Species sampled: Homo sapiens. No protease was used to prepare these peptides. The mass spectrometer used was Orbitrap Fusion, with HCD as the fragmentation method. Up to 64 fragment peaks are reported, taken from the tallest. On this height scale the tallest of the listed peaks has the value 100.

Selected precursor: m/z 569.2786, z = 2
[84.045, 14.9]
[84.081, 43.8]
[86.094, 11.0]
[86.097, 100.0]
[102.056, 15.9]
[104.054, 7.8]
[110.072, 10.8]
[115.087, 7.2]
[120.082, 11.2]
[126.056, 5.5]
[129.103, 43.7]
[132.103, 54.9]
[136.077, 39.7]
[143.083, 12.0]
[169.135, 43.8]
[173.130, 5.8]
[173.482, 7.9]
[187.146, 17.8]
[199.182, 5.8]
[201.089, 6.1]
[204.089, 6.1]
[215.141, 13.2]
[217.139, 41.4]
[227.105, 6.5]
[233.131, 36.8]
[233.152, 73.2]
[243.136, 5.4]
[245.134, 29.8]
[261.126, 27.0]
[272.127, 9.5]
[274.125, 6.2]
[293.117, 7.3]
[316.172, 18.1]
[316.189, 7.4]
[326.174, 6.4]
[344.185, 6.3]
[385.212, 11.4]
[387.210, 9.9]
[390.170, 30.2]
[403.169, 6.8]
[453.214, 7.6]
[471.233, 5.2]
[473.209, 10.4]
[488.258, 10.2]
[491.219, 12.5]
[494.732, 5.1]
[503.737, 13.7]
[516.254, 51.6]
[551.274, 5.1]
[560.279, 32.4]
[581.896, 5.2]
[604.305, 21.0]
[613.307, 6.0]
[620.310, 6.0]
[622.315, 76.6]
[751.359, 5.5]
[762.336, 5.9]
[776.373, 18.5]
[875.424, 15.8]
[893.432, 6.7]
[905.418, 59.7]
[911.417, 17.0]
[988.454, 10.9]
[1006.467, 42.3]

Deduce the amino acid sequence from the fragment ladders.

Converting the precursor at m/z 569.2786 (2+) to neutral mass gives 1136.543 Da.

The y series is read from the C-terminus and starts from water plus a proton (19.018):
y1 132.103: +113.085 = L/I
y2 233.152: +101.049 = T
y 622.315: +389.163 = unidentified residues
y 751.359: +129.044 = E
y 893.432: +142.073 = tentatively A + A
From the final y ion to the whole peptide (MH+): 244.12 = possibly F + P, or L/I + M (order not shown)

b series, reading in from the N-terminus, initial value a proton (1.007):
b2 245.134: +244.127 = possibly F + P, or L/I + M (order not shown)
b3 316.172: +71.038 = A
b4 387.210: +71.038 = A
b5 516.254: +129.044 = E
b6 613.307: +97.053 = P
b7 776.373: +163.066 = Y
b8 905.418: +129.045 = E
b9 1006.467: +101.049 = T
Gap from the last b ion to MH+ - H2O: 113.07 = L/I

Reading, N- to C-terminus: [gap 244.127]AAEPYETL (unresolved stretches are given as masses). L stands for leucine or isoleucine, which have the same mass.

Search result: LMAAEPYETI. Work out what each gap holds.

LM weighs 244.125, for the gap of 244.127.
Total: 1136.542 Da calculated, 1136.543 Da from the precursor.

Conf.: near certain, 99%
Fragment assignments: 86.097 is immonium L/I; 622.315 is y(5); 233.152 is y(2); 905.418 is b(8); 132.103 is y(1); 516.254 is b(5); 1006.467 is b(9); 217.139 is a(2); 136.077 is immonium Y; 233.131 is internal PY-CO; 560.279 is parent-H2O++; 390.170 is internal EPY; 245.134 is b(2); 261.126 is internal PY; 604.305 is y(5)-H2O; 776.373 is b(7); 316.172 is b(3); 102.056 is immonium E; 875.424 is y(8)-H2O; 84.045 is immonium E-H2O; 215.141 is y(2)-H2O; 491.219 is internal PYET; 143.083 is internal AA; 988.454 is b(9)-H2O; 488.258 is a(5); 387.210 is b(4); 272.127 is internal AAE; 104.054 is immonium M; 293.117 is internal YE; 115.087 is internal AA-CO; 403.169 is internal MAAE; 893.432 is y(8); 227.105 is internal EP; 344.185 is y(3)-H2O; 274.125 is internal MAA; 201.089 is internal AE; 613.307 is b(6); 751.359 is y(6)